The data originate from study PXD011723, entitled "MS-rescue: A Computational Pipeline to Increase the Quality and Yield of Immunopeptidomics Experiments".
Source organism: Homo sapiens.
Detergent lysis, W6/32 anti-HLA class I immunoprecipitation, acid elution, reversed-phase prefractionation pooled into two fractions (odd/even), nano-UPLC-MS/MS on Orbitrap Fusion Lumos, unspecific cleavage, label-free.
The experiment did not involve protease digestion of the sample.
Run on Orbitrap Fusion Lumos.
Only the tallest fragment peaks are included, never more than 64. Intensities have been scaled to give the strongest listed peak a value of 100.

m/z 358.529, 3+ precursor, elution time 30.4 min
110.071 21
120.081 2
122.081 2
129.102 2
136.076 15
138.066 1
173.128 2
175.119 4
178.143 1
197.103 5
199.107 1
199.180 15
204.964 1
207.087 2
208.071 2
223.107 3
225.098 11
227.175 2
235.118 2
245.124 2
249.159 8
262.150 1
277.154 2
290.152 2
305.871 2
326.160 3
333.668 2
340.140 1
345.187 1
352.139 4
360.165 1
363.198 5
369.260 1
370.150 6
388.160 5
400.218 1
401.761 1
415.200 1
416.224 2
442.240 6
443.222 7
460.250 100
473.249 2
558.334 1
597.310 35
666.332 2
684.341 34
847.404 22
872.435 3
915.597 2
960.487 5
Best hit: LLYSHPTSR (high)
Elemental formula: C48H76N14O14
Calculated mass: 1072.5665 Da
Explained intensity: 89%
Bond coverage: 8 of 8
Protein's organism: Homo sapiens
Stretches of unproven order: none
Assigned peaks: H immonium at 110.071, Y immonium at 136.076, y1 at 175.119, SH-CO internal at 197.103, PT internal at 199.107, a2 at 199.180, SH-H2O internal at 207.087, SH internal at 225.098, b2 at 227.175, HP internal at 235.118, y2-NH3 at 245.124, LY-CO internal at 249.159, y2 at 262.150, LY internal at 277.154, y5-H2O^2+ at 290.152, y6-H2O^2+ at 333.668, y3-H2O at 345.187, y3 at 363.198, YSH-H2O internal at 370.150, YSH internal at 388.160, y7-H2O^2+ at 415.200, y4-H2O at 442.240, y4-NH3 at 443.222, y4 at 460.250, y5 at 597.310, y6-H2O at 666.332, y6 at 684.341, y7 at 847.404, y8 at 960.487